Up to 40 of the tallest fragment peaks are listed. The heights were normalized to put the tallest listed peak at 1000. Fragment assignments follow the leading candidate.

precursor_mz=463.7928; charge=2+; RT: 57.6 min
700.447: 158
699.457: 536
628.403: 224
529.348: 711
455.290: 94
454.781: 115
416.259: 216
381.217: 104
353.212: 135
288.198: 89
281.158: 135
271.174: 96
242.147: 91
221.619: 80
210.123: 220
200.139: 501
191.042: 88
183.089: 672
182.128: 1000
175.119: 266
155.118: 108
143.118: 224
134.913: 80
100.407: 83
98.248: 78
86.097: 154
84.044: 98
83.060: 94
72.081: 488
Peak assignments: y1 +R 175.119; y2 +I 288.198; y3 +Q 416.259; y4 +L 529.348; y5 +V 628.403; y6 +A 699.457; b2-H2O 210.123; b3-H2O 281.158; b4-NH3 381.217; a2 200.139; a3 271.174; p-H2O²⁺ 454.781; internal-LQ 242.147; V immonium 72.081; Q-NH3 immonium 84.044; L/I immonium 86.097
Peptide: QVAVLQIR (near certain)
Modifications: none
Theoretical neutral mass: 925.5709 Da
Mass error: +0.2 ppm
Share of listed intensity explained: 58%
Bond coverage: 6 of 7
Protein: Asparagine--tRNA ligase (asnS, Q04JK7)
Protein positions: 136-143
Protein's organism: Streptococcus pneumoniae
Observed mass: 925.571 Da
Stretches of unproven order: Q1-V2

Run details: The study covers Streptococcus pneumoniae TIGR4 and Streptococcus pneumoniae D39. Peptides were produced with trypsin as the protease. The mass spectrometer was Q Exactive HF.